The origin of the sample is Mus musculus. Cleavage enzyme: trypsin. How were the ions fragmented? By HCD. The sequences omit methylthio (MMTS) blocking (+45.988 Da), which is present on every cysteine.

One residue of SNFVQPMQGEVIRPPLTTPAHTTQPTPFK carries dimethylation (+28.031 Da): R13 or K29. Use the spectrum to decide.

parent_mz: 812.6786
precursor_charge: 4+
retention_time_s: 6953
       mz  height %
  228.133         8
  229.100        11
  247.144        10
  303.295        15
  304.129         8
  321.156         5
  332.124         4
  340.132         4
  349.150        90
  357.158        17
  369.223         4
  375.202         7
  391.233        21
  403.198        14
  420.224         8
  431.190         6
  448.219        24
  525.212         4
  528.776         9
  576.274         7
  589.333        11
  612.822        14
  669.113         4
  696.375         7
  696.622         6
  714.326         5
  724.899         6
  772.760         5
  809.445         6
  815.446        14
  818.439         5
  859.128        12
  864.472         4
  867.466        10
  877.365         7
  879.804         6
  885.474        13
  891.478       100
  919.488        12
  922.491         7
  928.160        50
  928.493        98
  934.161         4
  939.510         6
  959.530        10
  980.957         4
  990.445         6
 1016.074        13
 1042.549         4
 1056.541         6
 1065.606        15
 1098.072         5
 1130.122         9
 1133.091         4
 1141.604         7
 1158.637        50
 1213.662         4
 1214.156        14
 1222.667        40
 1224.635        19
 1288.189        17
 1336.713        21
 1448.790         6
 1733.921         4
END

Assigned site R13: SNFVQPMQGEVIR[Dimethyl]PPLTTPAHTTQPTPFK. The evidence from y3 at 391.233, y11^2+ at 612.822 and y11 at 1224.635 fits R13 and not K29.

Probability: 90%
Fragment annotation: internal VQ (228.13), internal PM (229.10), internal FV (247.14), a3 (321.16), b3-17 (332.12), b3 (349.15), internal QPM (357.16), internal FVQ (375.20), y3 (391.23), a4 (420.22), b4-17 (431.19), b4 (448.22), y9^2+ (528.78), b5 (576.27), y5 (589.33), y11^2+ (612.82), y21^3+ (772.76), y22^3+ (815.45), y7 (818.44), y23^3+ (859.13), y16^2+ (867.47), y24^3+ (891.48), y8 (919.49), y25^3+ (934.16), y17^2+ (959.53), y18^2+ (1016.07), y9 (1056.54), y19^2+ (1065.61), y20^2+ (1130.12), y21^2+ (1158.64), y22-18^2+ (1213.66), y22-17^2+ (1214.16), y22^2+ (1222.67), y11 (1224.64), y23^2+ (1288.19), y24^2+ (1336.71), y16 (1733.92)